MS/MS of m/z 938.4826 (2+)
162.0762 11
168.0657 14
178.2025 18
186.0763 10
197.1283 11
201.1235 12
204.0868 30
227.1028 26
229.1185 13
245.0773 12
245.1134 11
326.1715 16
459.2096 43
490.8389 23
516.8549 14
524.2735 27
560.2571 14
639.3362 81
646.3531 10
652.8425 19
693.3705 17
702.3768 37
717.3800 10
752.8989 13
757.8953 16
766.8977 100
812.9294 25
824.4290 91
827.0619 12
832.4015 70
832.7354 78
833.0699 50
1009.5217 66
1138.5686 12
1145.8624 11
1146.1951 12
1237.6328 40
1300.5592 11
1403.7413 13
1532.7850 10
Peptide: VEPPVETKEEVPPTVEP
Reliability: fairly confident
Formula: C84H134N18O30
Monoisotopic mass: 1874.9513 Da
Mass error: -0.4 ppm
Intensity explained: 48%
Bonds covered: 7 of 16
Protein: Uncharacterized protein (LOC112275815, A9SVQ5)
Species: Physcomitrium patens
Measured neutral mass: 1874.951 Da
Order not shown by the fragments: V1-E2, P4-E9, P12-T14, E16-P17
Fragment annotation: 197.1283 is internal PV; 201.1235 is a2; 227.1028 is y2-H2O; 229.1185 is b2; 245.1134 is y2; 326.1715 is b3; 524.2735 is y5-H2O; 639.3362 is y6; 757.8953 is b14-H2O++; 766.8977 is b14++; 824.4290 is y15++; 1009.5217 is b9; 1138.5686 is b10; 1237.6328 is b11; 1532.7850 is b14

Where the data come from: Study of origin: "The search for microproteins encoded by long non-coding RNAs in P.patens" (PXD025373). The sample analysed here came from Physcomitrium patens. The sample: material: gametophore; extract: endogenous peptides. No enzymatic digestion preceded the measurement of these peptides. Acquisition: HCD on Q Exactive HF.